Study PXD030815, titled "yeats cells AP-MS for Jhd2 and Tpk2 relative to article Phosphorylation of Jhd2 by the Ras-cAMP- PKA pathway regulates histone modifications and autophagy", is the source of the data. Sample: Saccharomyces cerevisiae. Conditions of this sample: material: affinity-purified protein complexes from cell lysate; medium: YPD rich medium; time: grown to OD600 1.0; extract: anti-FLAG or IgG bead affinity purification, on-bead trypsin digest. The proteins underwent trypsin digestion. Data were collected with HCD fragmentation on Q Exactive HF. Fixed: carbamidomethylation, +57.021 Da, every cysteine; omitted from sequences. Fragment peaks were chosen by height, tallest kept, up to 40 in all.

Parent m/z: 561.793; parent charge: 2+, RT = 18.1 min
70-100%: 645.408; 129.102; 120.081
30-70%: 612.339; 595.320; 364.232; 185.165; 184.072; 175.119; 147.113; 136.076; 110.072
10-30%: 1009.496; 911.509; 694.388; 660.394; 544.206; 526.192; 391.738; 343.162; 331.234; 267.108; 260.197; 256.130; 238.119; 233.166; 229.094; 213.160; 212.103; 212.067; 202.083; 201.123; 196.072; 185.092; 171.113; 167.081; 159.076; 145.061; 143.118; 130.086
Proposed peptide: NNSFTVEALK (99%)
Molecular formula: C49H79N13O17; Intensity explained: 29%; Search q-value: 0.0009; Organism: Saccharomyces cerevisiae; Observed mass: 1121.571 Da
Explained peaks: 120.081 F immonium; 129.102 y1-H2O; 147.113 y1; 130.086 y1-NH3; 212.067 b2-NH3; 660.394 y6; 260.197 y2; 229.094 b2; 331.234 y3